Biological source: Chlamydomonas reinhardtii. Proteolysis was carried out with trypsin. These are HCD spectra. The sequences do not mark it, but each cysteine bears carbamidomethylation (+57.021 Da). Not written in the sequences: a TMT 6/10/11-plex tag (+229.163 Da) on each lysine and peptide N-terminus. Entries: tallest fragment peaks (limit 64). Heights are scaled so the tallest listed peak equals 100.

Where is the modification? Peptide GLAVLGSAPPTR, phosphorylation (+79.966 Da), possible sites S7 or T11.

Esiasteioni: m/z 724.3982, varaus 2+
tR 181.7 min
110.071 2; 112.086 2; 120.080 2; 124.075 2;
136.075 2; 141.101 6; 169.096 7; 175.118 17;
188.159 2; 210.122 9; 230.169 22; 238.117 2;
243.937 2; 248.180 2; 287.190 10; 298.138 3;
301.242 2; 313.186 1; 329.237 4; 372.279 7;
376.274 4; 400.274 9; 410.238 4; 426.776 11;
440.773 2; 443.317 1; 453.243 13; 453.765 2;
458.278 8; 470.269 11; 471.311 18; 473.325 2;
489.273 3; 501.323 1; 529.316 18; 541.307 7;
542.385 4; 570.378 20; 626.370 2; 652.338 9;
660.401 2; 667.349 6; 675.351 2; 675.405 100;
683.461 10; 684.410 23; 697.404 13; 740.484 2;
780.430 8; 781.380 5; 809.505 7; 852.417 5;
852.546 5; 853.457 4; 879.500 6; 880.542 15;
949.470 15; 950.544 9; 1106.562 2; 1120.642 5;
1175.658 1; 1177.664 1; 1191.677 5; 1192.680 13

The position is S7, as in GLAVLGS[Phospho]APPTR. The fragment evidence, y4 at 470.269 and y5 at 541.307, agrees with S7 but not with T11.

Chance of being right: 99%
Ions assigned: 175.118: y1 | 470.269: y4 | 541.307: y5 | 287.190: b1 | 400.274: b2 | 471.311: b3 | 570.378: b4 | 683.461: b5 | 740.484: b6 | 453.243: y4-NH3 | 667.349: y7-H3PO4 | 780.430: y8-H3PO4 | 879.500: y9-H3PO4 | 950.544: y10-H3PO4 | 809.505: b7-H3PO4 | 880.542: b8-H3PO4 | 372.279: a2 | 443.317: a3 | 542.385: a4 | 675.405: parent-H3PO4(2+) | 141.101: int AP-CO | 169.096: int AP | 112.086: Imm-R-NH3 | 230.169: tag ion